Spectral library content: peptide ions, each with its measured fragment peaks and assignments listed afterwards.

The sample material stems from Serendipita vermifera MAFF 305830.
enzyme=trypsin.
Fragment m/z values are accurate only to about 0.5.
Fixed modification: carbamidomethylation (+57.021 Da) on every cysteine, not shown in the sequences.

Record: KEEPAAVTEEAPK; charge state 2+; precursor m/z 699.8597
244.38 : 119 (y2); 350.94 : 224; 369.19 : 89 (b3-H2O); 370.12 : 157 (b3-NH3); 444.22 : 101 (y4); 554.17 : 95; 567.17 : 97; 571.26 : 778 (y11^2+); 572.33 : 126; 585.29 : 136;
609.09 : 102; 620.84 : 94; 626.02 : 117; 642.46 : 120; 645.76 : 108; 647.18 : 146; 661.32 : 114; 664.26 : 154; 669.49 : 113; 670.43 : 114;
672.61 : 179; 674.46 : 382 (y6); 677.61 : 153; 678.48 : 104; 681.77 : 450; 682.57 : 128; 690.11 : 805; 691.09 : 602; 691.84 : 103; 773.49 : 263 (y7);
774.41 : 97 (y7 iso1); 844.53 : 150 (y8); 955.41 : 113 (b9); 1012.61 : 999 (y10); 1013.51 : 217 (y10 iso1); 1084.48 : 250 (b10); 1141.52 : 206 (y11); 1155.60 : 372 (b11); 1270.43 : 346 (y12); 1271.51 : 182 (y12 iso1)
Confidence: near certain

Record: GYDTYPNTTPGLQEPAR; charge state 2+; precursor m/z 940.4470
343.37 : 88 (y3); 472.45 : 211 (y4); 583.31 : 77; 600.36 : 160 (b5 or y5); 631.96 : 57 (y12-H2O^2+); 641.14 : 196 (y12^2+); 642.02 : 81; 773.60 : 67; 811.41 : 66 (b7); 858.33 : 116;
867.49 : 613 (y8); 868.54 : 278 (y8 iso1); 869.68 : 83; 876.41 : 144; 886.51 : 87; 887.93 : 58; 889.03 : 58; 894.32 : 76 (b8-H2O); 904.03 : 76; 908.43 : 65;
910.13 : 207; 917.87 : 66; 919.58 : 83; 922.55 : 429; 923.37 : 316; 931.85 : 150 (p-H2O^2+); 968.72 : 132 (y9); 969.60 : 71 (y9 iso1); 977.36 : 63; 978.38 : 60;
995.28 : 116; 996.51 : 201 (b9-NH3); 1013.53 : 140 (b9); 1262.48 : 82 (b12-H2O); 1263.37 : 124; 1280.59 : 999 (y12 or b12); 1281.53 : 773; 1282.46 : 75; 1537.64 : 74 (b14); 1634.87 : 80 (b15)
Confidence: near certain

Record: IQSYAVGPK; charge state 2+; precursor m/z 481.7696
208.07 : 33; 216.40 : 11; 225.11 : 92 (b2-NH3); 242.23 : 168 (b2); 294.22 : 17; 301.33 : 40; 341.28 : 30; 342.23 : 15; 366.32 : 12; 367.30 : 18;
374.32 : 10; 399.95 : 28; 416.26 : 38; 425.30 : 31 (y8^2+); 432.16 : 18; 445.13 : 10; 449.75 : 13; 459.83 : 16; 464.35 : 193 (a4); 465.23 : 20;
471.64 : 32 (y5); 472.96 : 692 (p-H2O^2+); 473.87 : 32; 475.06 : 10; 575.85 : 12; 602.36 : 20; 603.51 : 14; 619.15 : 24; 634.52 : 58; 662.28 : 11;
703.41 : 28 (y7-H2O); 721.41 : 999 (y7); 722.53 : 94 (y7 iso1); 726.48 : 13; 832.44 : 25 (y8-NH3); 849.45 : 11
Confidence: near certain